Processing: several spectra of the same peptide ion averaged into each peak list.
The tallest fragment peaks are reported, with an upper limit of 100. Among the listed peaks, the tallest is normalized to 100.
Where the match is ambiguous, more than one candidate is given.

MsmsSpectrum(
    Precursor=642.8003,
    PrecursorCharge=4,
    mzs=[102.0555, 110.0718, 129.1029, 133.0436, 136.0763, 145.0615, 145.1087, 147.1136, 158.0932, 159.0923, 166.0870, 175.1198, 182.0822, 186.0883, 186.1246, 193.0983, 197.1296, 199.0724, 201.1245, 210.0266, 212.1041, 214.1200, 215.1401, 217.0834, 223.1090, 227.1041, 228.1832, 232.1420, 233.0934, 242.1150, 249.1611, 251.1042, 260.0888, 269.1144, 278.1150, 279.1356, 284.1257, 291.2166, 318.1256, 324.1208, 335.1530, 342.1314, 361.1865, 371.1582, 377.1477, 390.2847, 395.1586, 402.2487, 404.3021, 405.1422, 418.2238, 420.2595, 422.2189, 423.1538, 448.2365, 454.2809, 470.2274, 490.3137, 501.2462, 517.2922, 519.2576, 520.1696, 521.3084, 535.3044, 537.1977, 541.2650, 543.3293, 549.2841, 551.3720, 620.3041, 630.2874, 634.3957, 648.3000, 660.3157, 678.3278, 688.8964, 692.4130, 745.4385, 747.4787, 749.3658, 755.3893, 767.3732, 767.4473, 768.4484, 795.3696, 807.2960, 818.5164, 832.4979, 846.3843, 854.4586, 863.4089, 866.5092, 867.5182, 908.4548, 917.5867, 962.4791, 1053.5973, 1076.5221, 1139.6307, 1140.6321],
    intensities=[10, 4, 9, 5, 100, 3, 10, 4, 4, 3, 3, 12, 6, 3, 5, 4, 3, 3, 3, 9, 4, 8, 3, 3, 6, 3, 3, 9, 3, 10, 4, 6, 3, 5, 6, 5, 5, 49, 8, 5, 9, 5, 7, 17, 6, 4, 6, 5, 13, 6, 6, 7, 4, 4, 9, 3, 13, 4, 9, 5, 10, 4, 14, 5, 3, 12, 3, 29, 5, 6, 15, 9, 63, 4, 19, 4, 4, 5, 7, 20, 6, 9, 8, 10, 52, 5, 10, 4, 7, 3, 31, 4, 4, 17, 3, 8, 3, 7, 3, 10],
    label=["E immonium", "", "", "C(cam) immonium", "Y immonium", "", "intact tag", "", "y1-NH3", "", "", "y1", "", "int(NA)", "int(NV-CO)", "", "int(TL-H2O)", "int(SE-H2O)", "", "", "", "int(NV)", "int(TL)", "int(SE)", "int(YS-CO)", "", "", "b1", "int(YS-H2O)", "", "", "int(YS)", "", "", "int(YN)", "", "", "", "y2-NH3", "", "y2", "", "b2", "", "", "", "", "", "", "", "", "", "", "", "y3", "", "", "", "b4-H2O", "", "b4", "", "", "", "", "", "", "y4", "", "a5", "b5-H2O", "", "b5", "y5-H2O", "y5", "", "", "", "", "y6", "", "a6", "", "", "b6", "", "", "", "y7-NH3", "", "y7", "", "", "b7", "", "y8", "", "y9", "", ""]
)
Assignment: (+144.10)-SEASEFLYSNGYNVNAETLC(+57.02)R
ID confidence: 0.99
Mods: an iTRAQ 4-plex tag on the N-terminus and carbamidomethylation on C20
Theoretical neutral mass: 2567.1720 Da
Backbone bonds with an ion: 15 of 20

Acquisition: Sample source (organism): Plasmodium falciparum. Fragmentation mode: HCD.